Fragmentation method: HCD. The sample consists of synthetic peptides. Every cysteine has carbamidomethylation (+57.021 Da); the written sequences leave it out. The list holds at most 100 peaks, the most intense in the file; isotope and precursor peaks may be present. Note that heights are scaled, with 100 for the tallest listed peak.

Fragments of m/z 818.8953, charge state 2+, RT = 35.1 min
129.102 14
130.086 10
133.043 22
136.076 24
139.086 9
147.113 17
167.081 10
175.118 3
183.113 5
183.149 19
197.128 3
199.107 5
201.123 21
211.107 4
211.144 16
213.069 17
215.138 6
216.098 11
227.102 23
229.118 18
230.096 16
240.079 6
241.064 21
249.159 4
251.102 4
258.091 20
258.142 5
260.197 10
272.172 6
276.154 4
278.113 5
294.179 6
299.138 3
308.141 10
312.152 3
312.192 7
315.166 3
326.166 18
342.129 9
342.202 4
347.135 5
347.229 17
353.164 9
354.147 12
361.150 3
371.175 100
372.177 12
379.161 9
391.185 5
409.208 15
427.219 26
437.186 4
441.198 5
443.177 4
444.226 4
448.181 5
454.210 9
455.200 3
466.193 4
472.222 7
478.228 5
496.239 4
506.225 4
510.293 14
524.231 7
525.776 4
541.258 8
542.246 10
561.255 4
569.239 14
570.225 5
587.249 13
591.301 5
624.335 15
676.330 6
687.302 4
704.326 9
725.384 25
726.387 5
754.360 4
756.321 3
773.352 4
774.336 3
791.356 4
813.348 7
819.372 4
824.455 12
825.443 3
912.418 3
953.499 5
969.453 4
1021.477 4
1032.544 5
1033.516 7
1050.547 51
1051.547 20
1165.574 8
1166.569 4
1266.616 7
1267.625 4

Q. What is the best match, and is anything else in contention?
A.
- CPLTDPEVTNYSLK: 99%

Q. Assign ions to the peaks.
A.
b3+	371.175
y9+	1050.547
internal PLTD	427.219
y6+	725.384
Imm-Y	136.076
internal PE	227.102
a1+	133.043
internal VT	201.123
y9+ M+1	1051.547
b2+	258.091
internal PL-CO	183.149
internal EV	229.118
y1+	147.113
y3+	347.229
a2+	230.096
internal PL	211.144
y5+	624.335
y4+	510.293
b5-H2O+	569.239
y1-H2O+	129.102
b5+	587.249
b3+ M+1	372.177
y7+	824.455
internal TN	216.098
y2+	260.197
y1-NH3+	130.086
internal TNY	379.161
b4-H2O+	454.210
internal DPE	342.129
internal PEVTNY	704.326
b3-H2O+	353.164
internal PEVTN	541.258
y10+	1165.574
b4+	472.222
y11+	1266.616
internal PLT	312.192
b7+	813.348
y9-NH3+	1033.516
internal PLT-H2O	294.179
b2-H2O+	240.079
internal LT	215.138
y8+	953.499
internal PE-CO	199.107
y6+ M+1	726.387
internal VT-H2O	183.113
internal VTNY	478.228
internal DPEV	441.198
internal NY	278.113
y9-H2O+	1032.544
a4+	444.226
internal EV-H2O	211.107
internal YS	251.102
internal TNYS	466.193
y11+ M+1	1267.625
y9++	525.776
internal TDPE	443.177
y10+ M+1	1166.569
internal LT-H2O	197.128
b8+	912.418
internal VTN	315.166
internal TNY-H2O	361.150

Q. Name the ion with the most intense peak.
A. You are looking at b3+ at m/z 371.175, which corresponds to the first 3 residues (CPL), charge 1+.

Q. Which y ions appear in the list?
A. y1, y2, y3, y4, y5, y6, y7, y8, y9, y10 and y11.

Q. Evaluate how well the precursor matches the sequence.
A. By calculation the m/z is 818.8980, which means an error of -3.3 ppm.